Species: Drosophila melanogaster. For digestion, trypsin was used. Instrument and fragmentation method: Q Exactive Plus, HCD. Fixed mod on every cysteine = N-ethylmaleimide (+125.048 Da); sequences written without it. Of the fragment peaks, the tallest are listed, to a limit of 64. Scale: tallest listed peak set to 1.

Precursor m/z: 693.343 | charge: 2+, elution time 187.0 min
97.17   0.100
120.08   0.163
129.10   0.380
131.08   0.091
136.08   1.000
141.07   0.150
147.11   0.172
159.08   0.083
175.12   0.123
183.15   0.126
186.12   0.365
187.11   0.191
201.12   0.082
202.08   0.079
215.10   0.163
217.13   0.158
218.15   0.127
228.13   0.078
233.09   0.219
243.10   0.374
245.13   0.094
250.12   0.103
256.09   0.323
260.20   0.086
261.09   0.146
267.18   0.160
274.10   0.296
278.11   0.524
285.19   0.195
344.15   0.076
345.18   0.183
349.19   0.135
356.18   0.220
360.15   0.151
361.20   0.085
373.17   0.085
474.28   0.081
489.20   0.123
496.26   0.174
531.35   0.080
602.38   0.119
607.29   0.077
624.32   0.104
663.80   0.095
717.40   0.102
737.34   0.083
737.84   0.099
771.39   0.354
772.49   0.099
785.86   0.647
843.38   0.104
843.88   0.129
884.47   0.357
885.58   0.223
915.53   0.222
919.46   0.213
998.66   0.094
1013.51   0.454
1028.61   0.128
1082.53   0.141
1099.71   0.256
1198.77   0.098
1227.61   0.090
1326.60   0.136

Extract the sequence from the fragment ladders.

Neutral mass 1384.671 Da (precursor m/z 693.343, 2+).

The y ladder begins at 19.018 (water plus a proton) and is read from the C-terminus:
y1 147.11: +128.09 = K
y2 218.15: +71.04 = A
y3 349.19: +131.04 = M
y4 496.26: +147.07 = F
y5 624.32: +128.06 = Q
y6 771.39: +147.07 = F
y7 884.47: +113.08 = L/I
y8 1013.51: +129.04 = E
y10 1227.61: +214.10 = possibly D + V (order not shown)
Last y ion to whole peptide (MH+): 158.07 = possibly A + S, or G + T (order not shown)

b ions, from the N-terminus, starting at a proton (1.007):
b2 159.08: +158.07 = possibly A + S, or G + T (order not shown)
b3 274.10: +115.02 = D
b4 373.17: +99.07 = V

Combined: <158.07>DVELFQFMAK. These steps give only the mass of each gap. Any L could be I.

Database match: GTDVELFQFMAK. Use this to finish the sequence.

158.07 Da is GT, whose residues add up to 158.069.
Calculated mass 1384.670 Da; observed 1384.671 Da.

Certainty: 99%
Ion assignments:
- y1, 147.11
- y2, 218.15
- y3, 349.19
- y4, 496.26
- y5, 624.32
- y6, 771.39
- y7, 884.47
- y8, 1013.51
- y10, 1227.61
- b2, 159.08
- b3, 274.10
- b4, 373.17
- y1-H2O, 129.10
- y2-NH3, 201.12
- y5-NH3, 607.29
- b2-H2O, 141.07
- b3-H2O, 256.09
- a2, 131.08
- a4, 345.18
- DVE internal, 344.15
- imm. F, 120.08
Probably co-isolated: GKVTILQLSALLK/2 at m/z 692.45, with b2 186.12, y2 260.20, b3 285.19, y5 531.35, y7 772.49, y8 885.58, y9 998.66, y10 1099.71, y11 1198.77